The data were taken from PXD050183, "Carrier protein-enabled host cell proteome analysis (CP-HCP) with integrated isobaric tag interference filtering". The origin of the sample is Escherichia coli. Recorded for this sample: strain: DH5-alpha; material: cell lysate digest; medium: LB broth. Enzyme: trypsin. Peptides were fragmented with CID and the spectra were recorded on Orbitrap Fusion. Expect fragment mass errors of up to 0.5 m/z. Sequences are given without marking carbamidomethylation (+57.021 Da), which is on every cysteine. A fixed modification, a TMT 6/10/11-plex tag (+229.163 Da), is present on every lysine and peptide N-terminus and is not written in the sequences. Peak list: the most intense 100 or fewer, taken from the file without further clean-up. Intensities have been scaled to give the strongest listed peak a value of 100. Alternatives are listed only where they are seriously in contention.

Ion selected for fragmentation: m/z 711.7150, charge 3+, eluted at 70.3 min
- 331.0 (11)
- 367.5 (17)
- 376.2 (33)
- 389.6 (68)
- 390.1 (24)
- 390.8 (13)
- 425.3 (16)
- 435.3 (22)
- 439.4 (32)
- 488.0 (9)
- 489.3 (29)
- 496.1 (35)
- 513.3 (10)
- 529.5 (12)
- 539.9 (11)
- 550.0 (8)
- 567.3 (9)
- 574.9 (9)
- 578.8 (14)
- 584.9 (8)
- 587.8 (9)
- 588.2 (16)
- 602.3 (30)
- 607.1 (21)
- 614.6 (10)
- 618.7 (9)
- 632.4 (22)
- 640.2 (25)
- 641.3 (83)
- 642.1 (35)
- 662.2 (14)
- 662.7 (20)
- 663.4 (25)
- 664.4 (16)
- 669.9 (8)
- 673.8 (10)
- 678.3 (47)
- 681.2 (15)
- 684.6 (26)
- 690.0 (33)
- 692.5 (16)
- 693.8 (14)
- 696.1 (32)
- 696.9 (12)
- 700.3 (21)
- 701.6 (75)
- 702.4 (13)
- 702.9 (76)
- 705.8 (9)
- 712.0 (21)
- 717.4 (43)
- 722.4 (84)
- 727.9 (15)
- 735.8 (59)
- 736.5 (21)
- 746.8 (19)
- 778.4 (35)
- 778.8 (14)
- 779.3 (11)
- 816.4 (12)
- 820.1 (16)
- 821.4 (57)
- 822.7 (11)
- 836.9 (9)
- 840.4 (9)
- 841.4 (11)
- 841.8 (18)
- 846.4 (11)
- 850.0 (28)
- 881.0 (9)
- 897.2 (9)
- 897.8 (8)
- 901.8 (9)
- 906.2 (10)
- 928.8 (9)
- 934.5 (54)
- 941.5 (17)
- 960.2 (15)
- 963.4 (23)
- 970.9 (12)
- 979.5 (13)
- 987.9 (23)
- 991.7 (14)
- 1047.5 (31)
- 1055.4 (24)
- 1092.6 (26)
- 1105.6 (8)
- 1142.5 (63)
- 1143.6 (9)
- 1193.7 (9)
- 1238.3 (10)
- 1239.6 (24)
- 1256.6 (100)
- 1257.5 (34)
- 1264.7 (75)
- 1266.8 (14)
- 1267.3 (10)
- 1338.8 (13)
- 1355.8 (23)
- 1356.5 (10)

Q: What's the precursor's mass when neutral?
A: 2132.123 Da, calculated as (m/z − 1.00728) × 3.

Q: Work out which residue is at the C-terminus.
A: Arginine, i.e. R.

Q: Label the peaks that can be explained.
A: 435.3 -> y3 +LFR; 663.4 -> y5 +ID; 941.5 -> y7 +YD; 1055.4 -> y8 +N; 1142.5 -> y9 +S; 1256.6 -> y10 +N; 746.8 -> y12 2+ +HV; 513.3 -> b3 +AVL; 641.3 -> b4 +Q; 439.4 -> b6 2+ +HV; 539.9 -> b8 2+ +NS; 735.8 -> b11 2+ +NYD; 850.0 -> b13 2+ +ID; 389.6 -> y6 2+ or b5 2+; 678.3 -> y11 2+ or b10 2+; 778.4 -> y6 or b5; 705.8 -> parent-H2O 3+; 1143.6 -> y9 isotope; 1257.5 -> y10 isotope

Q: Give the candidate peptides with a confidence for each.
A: AVLQHVNSNYDIDLFR [very high]

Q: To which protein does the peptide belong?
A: Alanine--tRNA ligase (alaS, Q8X3W8), residues 246 to 261.

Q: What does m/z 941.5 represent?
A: The m/z 941.5 peak is y7, meaning the last 7 residues (YDIDLFR), charge 1+.